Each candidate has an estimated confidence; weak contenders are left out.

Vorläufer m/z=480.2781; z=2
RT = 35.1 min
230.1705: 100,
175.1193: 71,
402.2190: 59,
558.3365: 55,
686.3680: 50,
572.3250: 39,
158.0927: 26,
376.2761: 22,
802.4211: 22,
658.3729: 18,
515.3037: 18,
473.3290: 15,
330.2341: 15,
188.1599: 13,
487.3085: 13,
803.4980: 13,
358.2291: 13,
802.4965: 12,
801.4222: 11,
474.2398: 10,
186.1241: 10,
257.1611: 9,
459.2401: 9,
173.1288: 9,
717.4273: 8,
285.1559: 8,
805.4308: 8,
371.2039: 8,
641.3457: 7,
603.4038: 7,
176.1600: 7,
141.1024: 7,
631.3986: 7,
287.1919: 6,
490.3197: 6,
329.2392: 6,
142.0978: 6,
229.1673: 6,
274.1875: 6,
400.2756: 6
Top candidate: (+229.16)-GDLGNVR [99%]
PTMs: a TMT 6/10/11-plex tag on the N-terminus
Monoisotopic mass: 958.5399 Da
Error: +1.8 ppm
Cleavages seen: 6 of 6
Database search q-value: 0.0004
Protein: Copper chaperone for superoxide dismutase (Ccs, Q9WU84)
Observed mass: 958.542 Da
Ions assigned: y1-NH3 (158.0927), y1 (175.1193), tag ion (230.1705), y2-NH3 (257.1611), y2 (274.1875), internal-LGN (285.1559), b1 (287.1919), y3-NH3 (371.2039), b2 (402.2190), a3 (487.3085), b3 (515.3037), y5 (558.3365), b4 (572.3250), a5 (658.3729), b5 (686.3680)

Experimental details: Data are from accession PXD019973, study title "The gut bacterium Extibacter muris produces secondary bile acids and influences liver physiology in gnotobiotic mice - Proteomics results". The biological source of the sample is Mus musculus. Recorded for this sample: material: liver. Proteolysis was carried out with trypsin. Spectrometer: Q Exactive HF.